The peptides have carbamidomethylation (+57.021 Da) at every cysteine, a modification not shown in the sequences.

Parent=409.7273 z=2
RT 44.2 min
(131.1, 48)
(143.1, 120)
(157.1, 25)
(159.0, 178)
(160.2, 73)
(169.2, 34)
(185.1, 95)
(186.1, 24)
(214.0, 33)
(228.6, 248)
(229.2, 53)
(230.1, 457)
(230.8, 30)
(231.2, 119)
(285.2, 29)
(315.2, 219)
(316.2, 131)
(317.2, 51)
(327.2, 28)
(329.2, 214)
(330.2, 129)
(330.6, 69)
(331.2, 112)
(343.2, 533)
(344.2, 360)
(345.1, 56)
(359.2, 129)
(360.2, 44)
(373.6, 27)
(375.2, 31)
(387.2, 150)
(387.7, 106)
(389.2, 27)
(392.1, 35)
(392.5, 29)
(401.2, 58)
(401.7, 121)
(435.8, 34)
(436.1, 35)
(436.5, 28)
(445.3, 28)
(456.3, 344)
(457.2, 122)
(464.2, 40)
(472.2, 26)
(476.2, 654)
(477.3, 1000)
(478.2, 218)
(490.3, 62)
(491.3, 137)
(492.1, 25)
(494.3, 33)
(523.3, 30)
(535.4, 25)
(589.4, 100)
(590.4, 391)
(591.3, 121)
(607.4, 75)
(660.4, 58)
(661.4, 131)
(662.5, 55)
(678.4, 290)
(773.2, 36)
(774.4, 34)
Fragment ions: y3 329.2; y4 476.2; y5 589.4; y6 660.4; y7++ 359.2; b2 159.0; b3 230.1; b4 343.2; b5 490.3; y1-H2O 157.1; b5-H2O 472.2; a2 131.1; a4 315.2
Candidate sequences:
#1 TGAIFPGR, 99%
Modified residues: none; Calculated mass: 817.4446 Da; Error: -5.6 ppm; Matched intensity: 32%; Protein match: Protein kinase domain-containing protein (AB1Y20_001754, A0AB34KEG3); Taxon: Prymnesium parvum; Order not shown by the fragments: P6-R8

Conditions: The sample was obtained from Prymnesium parvum. The sample: strain: 12B1; material: lyophilized cell pellet; extract: tryptic peptides (urea/SDS lysate). Proteins were subjected to digestion with trypsin. Acquisition: CID on Orbitrap Fusion. Fragment m/z values are accurate only to about 0.5.